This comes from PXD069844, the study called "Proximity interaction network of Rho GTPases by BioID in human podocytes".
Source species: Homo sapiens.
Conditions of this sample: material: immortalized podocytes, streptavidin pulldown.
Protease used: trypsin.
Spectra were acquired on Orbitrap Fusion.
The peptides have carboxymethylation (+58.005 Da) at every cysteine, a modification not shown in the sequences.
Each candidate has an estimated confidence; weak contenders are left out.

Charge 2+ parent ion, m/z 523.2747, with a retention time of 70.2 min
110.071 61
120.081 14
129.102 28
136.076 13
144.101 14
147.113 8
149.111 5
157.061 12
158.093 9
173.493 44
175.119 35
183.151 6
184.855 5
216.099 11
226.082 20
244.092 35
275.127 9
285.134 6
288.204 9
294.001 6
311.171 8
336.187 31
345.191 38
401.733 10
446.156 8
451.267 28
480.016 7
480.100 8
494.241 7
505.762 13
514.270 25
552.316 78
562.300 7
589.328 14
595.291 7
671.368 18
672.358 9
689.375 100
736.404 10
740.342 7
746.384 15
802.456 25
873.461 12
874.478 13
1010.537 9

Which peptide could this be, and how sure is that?
[+27.9949]-QSLHTYLR
Match confidence: 0.90

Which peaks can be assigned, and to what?
ion	m/z
immonium H	110.07
immonium Y	136.08
b1	157.06
y1-NH3	158.09
y1	175.12
a2	216.10
b2-H2O	226.08
b2	244.09
y2	288.20
y5-H2O^2+	336.19
y5^2+	345.19
y6^2+	401.73
y3	451.27
b4	494.24
precursor-H2O^2+	514.27
y4	552.32
b5	595.29
y5-H2O	671.37
y5	689.38
b6-H2O	740.34
y6	802.46

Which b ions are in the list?
b1, b2, b4 and b5.

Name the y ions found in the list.
y1, y2, y3, y4, y5 and y6.